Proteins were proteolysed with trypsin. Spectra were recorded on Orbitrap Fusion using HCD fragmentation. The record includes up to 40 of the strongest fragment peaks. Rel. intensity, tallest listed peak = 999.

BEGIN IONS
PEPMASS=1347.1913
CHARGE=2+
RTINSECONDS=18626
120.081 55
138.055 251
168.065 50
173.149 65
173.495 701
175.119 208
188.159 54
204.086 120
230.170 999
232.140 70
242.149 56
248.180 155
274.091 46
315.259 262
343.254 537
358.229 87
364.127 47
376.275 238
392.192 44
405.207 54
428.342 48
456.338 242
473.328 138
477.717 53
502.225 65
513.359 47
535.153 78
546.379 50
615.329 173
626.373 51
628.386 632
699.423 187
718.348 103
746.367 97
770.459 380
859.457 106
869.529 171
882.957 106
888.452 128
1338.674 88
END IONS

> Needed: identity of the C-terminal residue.
Residue: arginine (R).

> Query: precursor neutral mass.
The calculation (m/z − 1.00728) × 2 returns 2692.368 Da.

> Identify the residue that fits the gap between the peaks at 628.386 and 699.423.
The interval measures 71.037 and matches alanine (A), residue mass 71.037.

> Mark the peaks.
175.119	y1
405.207	y3
718.348	y6
888.452	y8
343.254	b1
456.338	b2
513.359	b3
628.386	b4
699.423	b5
770.459	b6
869.529	b7
502.225	y4-NH3
315.259	a1
428.342	a2
1338.674	prec-NH3^2
242.149	internal IQ
120.081	imm(F)
230.170	cleaved tag

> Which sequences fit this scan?
#1 [+229.1629]-LLGDAAVSFTENC[+57.0215]VVGIQANTER	99%